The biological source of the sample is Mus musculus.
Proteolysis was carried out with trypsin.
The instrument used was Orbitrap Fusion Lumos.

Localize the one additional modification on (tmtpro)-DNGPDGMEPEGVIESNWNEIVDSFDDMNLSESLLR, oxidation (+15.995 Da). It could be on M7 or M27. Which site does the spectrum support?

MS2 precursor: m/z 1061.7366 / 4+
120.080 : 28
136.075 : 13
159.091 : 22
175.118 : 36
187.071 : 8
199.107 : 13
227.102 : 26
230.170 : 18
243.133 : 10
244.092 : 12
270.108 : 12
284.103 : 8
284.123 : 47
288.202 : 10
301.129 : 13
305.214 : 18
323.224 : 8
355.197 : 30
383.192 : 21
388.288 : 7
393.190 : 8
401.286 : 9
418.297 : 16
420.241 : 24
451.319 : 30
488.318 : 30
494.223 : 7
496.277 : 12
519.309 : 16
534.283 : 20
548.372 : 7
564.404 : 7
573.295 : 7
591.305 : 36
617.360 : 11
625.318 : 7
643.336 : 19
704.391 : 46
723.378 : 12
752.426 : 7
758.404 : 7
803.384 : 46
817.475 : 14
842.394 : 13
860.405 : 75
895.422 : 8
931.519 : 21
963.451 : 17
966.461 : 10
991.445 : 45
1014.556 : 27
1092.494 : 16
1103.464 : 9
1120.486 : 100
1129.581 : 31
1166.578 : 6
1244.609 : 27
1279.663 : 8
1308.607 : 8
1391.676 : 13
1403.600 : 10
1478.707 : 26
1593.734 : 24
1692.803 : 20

The modification sits at M27, so the peptide is (tmtpro)-DNGPDGMEPEGVIESNWNEIVDSFDDM(ox)NLSESLLR. Take b7 at 991.445, b8 at 1120.486 and b11 at 1403.600: this evidence fits M27 and not M7.

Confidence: 0.99
Fragment assignments:
y1	175.12
y2	288.20
y3	401.29
y4	488.32
y5	617.36
y6	704.39
y7	817.48
y8	931.52
y11	1308.61
b1	420.24
b2	534.28
b3	591.31
b5	803.38
b6	860.41
b7	991.45
b8	1120.49
b11	1403.60
y9-CH4SO	1014.56
y10-CH4SO	1129.58
y11-CH4SO	1244.61
y12-CH4SO	1391.68
y13-CH4SO	1478.71
y14-CH4SO	1593.73
y15-CH4SO	1692.80
b3-H2O	573.30
b6-H2O	842.39
b8-NH3	1103.46
a7	963.45
a8	1092.49
internal EG	187.07
internal EP-CO	199.11
internal EP	227.10
internal IE	243.13
internal NE	244.09
internal GPD	270.11
internal PEG	284.12
internal NW	301.13
internal PEGV	383.19
internal PEGVI	496.28
internal PEGVIE	625.32
imm. F	120.08
imm. W	159.09
tag ion	305.21